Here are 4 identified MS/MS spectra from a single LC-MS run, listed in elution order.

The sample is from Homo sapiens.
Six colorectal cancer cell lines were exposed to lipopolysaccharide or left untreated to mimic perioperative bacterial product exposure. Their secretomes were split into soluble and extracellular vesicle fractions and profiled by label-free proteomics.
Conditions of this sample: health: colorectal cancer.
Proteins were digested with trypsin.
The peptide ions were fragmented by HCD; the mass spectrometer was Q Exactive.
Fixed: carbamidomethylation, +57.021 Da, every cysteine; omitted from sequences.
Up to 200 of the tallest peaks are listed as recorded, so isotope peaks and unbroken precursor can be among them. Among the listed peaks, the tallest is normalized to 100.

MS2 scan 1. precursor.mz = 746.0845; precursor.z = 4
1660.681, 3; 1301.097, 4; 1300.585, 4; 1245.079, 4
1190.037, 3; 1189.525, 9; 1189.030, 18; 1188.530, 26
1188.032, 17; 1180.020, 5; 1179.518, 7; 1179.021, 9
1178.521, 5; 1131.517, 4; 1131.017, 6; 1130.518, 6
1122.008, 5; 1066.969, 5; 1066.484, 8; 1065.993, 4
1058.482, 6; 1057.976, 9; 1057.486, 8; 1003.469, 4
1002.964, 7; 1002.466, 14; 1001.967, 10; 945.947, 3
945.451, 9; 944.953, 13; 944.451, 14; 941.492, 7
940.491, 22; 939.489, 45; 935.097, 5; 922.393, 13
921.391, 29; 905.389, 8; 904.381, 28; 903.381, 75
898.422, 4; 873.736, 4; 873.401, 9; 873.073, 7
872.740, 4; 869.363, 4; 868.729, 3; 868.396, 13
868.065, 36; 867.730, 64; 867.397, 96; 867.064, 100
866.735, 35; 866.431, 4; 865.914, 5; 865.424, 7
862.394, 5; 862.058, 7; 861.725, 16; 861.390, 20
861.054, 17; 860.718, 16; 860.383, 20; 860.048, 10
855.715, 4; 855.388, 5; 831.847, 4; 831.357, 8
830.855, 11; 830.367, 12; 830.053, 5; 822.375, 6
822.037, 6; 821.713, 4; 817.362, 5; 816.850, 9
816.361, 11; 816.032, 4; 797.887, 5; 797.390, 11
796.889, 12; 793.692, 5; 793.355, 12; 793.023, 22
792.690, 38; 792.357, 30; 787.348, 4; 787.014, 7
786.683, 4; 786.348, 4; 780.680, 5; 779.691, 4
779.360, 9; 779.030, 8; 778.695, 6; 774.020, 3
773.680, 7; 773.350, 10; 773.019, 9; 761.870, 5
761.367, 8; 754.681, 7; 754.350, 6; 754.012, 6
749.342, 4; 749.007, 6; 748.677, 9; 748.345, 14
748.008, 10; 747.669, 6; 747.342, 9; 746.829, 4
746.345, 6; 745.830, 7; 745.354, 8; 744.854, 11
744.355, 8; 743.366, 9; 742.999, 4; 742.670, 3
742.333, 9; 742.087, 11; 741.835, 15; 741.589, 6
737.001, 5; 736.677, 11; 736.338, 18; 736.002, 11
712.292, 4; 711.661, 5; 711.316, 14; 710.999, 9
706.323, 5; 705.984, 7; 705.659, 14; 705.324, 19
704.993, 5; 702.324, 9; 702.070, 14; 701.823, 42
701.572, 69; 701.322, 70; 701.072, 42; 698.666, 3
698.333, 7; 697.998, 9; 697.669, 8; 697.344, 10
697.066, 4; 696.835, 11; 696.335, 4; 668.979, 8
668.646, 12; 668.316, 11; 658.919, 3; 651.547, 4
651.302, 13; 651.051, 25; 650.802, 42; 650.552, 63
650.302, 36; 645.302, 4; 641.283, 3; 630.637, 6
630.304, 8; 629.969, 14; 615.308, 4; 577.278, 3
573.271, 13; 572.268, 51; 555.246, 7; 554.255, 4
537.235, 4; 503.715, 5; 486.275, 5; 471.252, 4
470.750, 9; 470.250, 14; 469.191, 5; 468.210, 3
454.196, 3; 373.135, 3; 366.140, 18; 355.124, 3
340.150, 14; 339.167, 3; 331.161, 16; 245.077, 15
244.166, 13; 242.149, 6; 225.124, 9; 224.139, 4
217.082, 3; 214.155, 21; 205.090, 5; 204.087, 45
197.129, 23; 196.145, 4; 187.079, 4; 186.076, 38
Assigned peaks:
* 244.17 = y2
* 615.31 = y5
* 743.37 = y6
* 939.49 = y8
* 470.25 = y8^2
* 761.37 = y14^2
* 796.89 = y15^2
* 865.42 = y16^2
* 944.45 = y18^2
* 629.97 = y18^3
* 1001.97 = y19^2
* 668.32 = y19^3
* 1065.99 = y20^2
* 711.00 = y20^3
* 1130.52 = y21^2
* 754.01 = y21^3
* 1188.03 = y22^2
* 792.36 = y22^3
* 830.05 = y23^3
* 242.15 = b2
* 1057.49 = y20-NH3^2
* 1122.01 = y21-NH3^2
* 1179.02 = y22-H2O^2
* 224.14 = b2-H2O
* 225.12 = b2-NH3
* 339.17 = b3-H2O
* 340.15 = b3-NH3
* 469.19 = b4-NH3
* 869.36 = b8-H2O
* 503.72 = b9-H2O^2
* 830.86 = b16-NH3^2
* 1178.52 = b22-NH3^2
* 214.16 = a2
* 186.08 = oxonium HexNAc-H2O
* 204.09 = oxonium HexNAc
* 366.14 = oxonium HexHexNAc
* 872.74 = Y0^3
* 355.12 = internal DEQ-H2O
* 373.14 = internal DEQ
* 696.34 = internal PVQENQ
* 187.08 = oxonium HexNAc-H2O isotope
* 205.09 = oxonium HexNAc isotope
* 470.75 = y8^2 isotope
* 471.25 = y8^2 2nd isotope
* 630.30 = y18^3 isotope
* 630.64 = y18^3 2nd isotope
* 668.65 = y19^3 isotope
* 668.98 = y19^3 2nd isotope
* 754.35 = y21^3 isotope
* 754.68 = y21^3 2nd isotope
* 761.87 = y14^2 isotope
* 792.69 = y22^3 isotope
* 793.02 = y22^3 2nd isotope
* 793.36 = y22^3 3rd isotope
* 797.39 = y15^2 isotope
* 797.89 = y15^2 2nd isotope
* 831.36 = b16-NH3^2 isotope
* 873.07 = Y0^3 isotope
* 873.40 = Y0^3 2nd isotope
* 873.74 = Y0^3 3rd isotope
* 940.49 = y8 isotope
* 941.49 = y8 2nd isotope
* 944.95 = y18^2 isotope
* 945.45 = y18^2 2nd isotope
* 945.95 = y18^2 3rd isotope
* 1002.47 = y19^2 isotope
* 1002.96 = y19^2 2nd isotope
* 1003.47 = y19^2 3rd isotope
* 1131.02 = y21^2 isotope
* 1131.52 = y21^2 2nd isotope
* 1179.52 = y22-H2O^2 isotope
* 1180.02 = y22-H2O^2 2nd isotope
* 1188.53 = y22^2 isotope
* 1189.03 = y22^2 2nd isotope
* 1189.53 = y22^2 3rd isotope
Candidate: QLDEQDGTHAEGTTGHPVQENQPK with O-linked sugar of composition HexNAc1Hex1 (+365.132 Da) (unlocalised) 90%

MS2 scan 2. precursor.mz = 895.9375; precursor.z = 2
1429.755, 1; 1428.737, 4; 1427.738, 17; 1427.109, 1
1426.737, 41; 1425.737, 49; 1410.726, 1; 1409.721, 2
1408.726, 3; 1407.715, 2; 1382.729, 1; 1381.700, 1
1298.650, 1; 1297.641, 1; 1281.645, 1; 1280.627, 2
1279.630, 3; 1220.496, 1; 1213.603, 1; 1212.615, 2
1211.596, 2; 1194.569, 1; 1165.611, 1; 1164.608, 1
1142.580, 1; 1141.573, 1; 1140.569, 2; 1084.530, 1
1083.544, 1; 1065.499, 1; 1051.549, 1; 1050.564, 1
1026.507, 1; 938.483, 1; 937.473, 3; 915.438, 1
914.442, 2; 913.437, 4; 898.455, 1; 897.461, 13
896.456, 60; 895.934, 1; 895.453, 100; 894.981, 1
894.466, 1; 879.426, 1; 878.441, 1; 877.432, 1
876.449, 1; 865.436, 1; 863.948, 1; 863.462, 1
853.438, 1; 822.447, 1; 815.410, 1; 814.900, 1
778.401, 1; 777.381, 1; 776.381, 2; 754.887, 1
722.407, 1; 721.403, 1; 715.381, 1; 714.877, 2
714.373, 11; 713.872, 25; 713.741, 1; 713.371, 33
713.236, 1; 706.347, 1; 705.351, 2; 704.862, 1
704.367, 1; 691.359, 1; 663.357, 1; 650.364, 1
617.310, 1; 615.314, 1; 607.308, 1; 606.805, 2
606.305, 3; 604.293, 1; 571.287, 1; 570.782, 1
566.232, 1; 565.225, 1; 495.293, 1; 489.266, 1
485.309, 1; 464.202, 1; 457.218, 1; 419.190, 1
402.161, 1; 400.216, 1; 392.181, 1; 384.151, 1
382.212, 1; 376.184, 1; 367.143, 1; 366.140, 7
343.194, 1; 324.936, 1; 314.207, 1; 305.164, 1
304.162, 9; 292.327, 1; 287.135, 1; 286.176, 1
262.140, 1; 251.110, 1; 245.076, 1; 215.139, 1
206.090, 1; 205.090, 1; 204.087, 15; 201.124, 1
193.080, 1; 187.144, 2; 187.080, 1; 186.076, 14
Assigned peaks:
* 489.27 = y4
* 705.35 = y6
* 776.38 = y7
* 913.44 = y8
* 1083.54 = y10
* 1140.57 = y11
* 570.78 = y11^2
* 1211.60 = y12
* 606.31 = y12^2
* 215.14 = b2
* 650.36 = b7
* 721.40 = b8
* 822.45 = b9
* 937.47 = b10
* 1050.56 = b11
* 1164.61 = b12
* 1279.63 = b13
* 187.14 = a2
* 186.08 = oxonium HexNAc-H2O
* 204.09 = oxonium HexNAc
* 366.14 = oxonium HexHexNAc
* 713.37 = Y0^2
* 1425.74 = Y0
* 895.93 = precursor^2
* 187.08 = oxonium HexNAc-H2O isotope
* 205.09 = oxonium HexNAc isotope
* 367.14 = oxonium HexHexNAc isotope
* 571.29 = y11^2 isotope
* 606.81 = y12^2 isotope
* 607.31 = y12^2 2nd isotope
* 713.87 = Y0^2 isotope
* 714.37 = Y0^2 2nd isotope
* 714.88 = Y0^2 3rd isotope
* 722.41 = b8 isotope
* 777.38 = y7 isotope
* 914.44 = y8 isotope
* 915.44 = y8 2nd isotope
* 938.48 = b10 isotope
* 1141.57 = y11 isotope
* 1142.58 = y11 2nd isotope
* 1165.61 = b12 isotope
* 1280.63 = b13 isotope
* 1426.74 = Y0 isotope
* 1427.74 = Y0 2nd isotope
* 1428.74 = Y0 3rd isotope
Candidate: TLAGGIHATDLNDK and O-linked sugar of composition HexNAc1Hex1 (+365.132 Da), position not fixed by the fragments 90%

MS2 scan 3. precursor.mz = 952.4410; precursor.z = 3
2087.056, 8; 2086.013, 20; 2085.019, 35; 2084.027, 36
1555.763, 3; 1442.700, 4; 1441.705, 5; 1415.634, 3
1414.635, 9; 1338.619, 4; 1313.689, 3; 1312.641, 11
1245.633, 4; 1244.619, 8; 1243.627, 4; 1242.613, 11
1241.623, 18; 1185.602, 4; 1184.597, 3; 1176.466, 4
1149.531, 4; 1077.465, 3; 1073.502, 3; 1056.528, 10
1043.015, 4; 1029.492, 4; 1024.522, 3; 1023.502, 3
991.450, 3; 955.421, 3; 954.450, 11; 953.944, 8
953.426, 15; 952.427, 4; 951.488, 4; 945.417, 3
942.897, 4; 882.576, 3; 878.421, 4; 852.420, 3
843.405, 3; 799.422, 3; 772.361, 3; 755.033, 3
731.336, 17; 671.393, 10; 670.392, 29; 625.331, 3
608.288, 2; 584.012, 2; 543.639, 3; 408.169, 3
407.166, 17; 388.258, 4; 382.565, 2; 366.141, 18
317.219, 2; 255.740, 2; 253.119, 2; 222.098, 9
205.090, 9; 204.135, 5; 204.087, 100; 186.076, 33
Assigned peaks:
* 204.14 = y2
* 317.22 = y3
* 388.26 = y4
* 670.39 = y7
* 799.42 = y8
* 1056.53 = y10
* 1184.60 = y12
* 1241.62 = y13
* 1312.64 = y14
* 1441.71 = y15
* 772.36 = b7
* 843.41 = b8
* 1414.64 = b14
* 625.33 = b6-H2O
* 186.08 = oxonium HexNAc-H2O
* 204.09 = oxonium HexNAc
* 366.14 = oxonium HexHexNAc
* 2084.03 = Y0
* 205.09 = oxonium HexNAc isotope
* 671.39 = y7 isotope
* 1185.60 = y12 isotope
* 1415.63 = b14 isotope
* 1442.70 = y15 isotope
* 2085.02 = Y0 isotope
* 2086.01 = Y0 2nd isotope
Candidate: EAEVT[+771.2909]LEAGGAEQEPGQALGK 90%
Cleavages seen: 10 of 20
Taxon: Homo sapiens

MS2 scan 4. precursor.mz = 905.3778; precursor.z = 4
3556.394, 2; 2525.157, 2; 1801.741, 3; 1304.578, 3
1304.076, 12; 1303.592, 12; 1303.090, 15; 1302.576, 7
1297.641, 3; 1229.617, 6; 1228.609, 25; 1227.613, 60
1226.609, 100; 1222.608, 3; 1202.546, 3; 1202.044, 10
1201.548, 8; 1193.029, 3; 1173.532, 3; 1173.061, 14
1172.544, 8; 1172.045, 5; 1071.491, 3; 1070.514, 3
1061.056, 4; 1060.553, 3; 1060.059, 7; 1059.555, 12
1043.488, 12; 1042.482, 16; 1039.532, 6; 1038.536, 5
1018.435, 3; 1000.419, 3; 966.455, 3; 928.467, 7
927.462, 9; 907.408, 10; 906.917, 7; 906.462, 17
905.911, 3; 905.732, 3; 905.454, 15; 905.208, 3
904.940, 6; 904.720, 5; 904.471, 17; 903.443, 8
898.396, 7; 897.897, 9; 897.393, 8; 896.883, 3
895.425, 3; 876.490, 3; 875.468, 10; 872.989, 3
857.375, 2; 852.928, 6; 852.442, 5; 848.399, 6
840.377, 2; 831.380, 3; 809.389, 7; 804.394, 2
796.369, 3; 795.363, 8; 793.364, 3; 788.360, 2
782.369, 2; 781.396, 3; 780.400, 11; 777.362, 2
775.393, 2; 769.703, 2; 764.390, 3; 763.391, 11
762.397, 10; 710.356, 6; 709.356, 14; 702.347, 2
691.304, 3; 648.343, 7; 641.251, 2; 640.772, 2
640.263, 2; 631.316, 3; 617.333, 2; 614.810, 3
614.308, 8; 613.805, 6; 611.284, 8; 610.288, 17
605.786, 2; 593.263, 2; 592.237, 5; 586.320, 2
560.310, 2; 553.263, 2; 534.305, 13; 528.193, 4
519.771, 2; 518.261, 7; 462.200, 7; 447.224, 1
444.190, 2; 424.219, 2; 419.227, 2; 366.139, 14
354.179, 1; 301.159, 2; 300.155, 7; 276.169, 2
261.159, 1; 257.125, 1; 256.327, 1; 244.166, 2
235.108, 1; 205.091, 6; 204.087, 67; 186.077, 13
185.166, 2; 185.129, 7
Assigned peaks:
* 534.31 = y4
* 648.34 = y5
* 762.40 = y6
* 875.47 = y7
* 1038.54 = y8
* 519.77 = y8^2
* 1226.61 = y10
* 613.81 = y10^2
* 1297.64 = y11
* 1070.51 = y19^2
* 631.32 = y5-NH3
* 186.08 = oxonium HexNAc-H2O
* 204.09 = oxonium HexNAc
* 366.14 = oxonium HexHexNAc
* 528.19 = oxonium Hex2HexNAc
* 1201.55 = Y0^2
* 1303.09 = Y1^2
* 205.09 = oxonium HexNAc isotope
* 614.31 = y10^2 isotope
* 614.81 = y10^2 2nd isotope
* 1039.53 = y8 isotope
* 1202.04 = Y0^2 isotope
* 1202.55 = Y0^2 2nd isotope
* 1227.61 = y10 isotope
* 1228.61 = y10 2nd isotope
* 1229.62 = y10 3rd isotope
* 1303.59 = Y1^2 isotope
Candidate: M[+15.9949]DPPCTN[+1216.4229]TTAASTYLNNPYVR 90%
Cleavages seen: 8 of 20
Taxon: Homo sapiens